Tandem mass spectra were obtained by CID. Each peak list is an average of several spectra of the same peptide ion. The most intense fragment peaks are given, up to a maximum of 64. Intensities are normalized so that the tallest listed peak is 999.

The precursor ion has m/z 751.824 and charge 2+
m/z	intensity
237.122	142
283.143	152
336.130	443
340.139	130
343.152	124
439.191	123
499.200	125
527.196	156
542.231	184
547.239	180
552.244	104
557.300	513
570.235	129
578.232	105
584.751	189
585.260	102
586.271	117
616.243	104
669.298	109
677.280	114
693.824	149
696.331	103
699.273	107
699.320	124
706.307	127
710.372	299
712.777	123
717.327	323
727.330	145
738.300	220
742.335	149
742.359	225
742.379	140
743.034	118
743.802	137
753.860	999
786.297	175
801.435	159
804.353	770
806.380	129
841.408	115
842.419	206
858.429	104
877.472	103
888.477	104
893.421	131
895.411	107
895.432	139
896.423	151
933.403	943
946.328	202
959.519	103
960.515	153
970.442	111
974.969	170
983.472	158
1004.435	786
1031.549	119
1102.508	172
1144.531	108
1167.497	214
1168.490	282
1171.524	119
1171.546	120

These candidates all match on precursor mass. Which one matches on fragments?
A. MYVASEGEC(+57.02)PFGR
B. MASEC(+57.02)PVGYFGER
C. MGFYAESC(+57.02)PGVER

The answer is C.

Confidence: firm, 99%
Assignments:
- y5, 557.300
- y6, 717.327
- y7, 804.353
- y8, 933.403
- y9, 1004.435
- y10, 1167.497
- b3, 336.130
- b4, 499.200
- b5, 570.235
- b6, 699.273
- b7, 786.297
- b8, 946.328
- y6-H2O, 699.320
- y12-H2O 2+, 677.280
- a5, 542.231
- internal-GFYA, 439.191
- y10 13C, 1168.490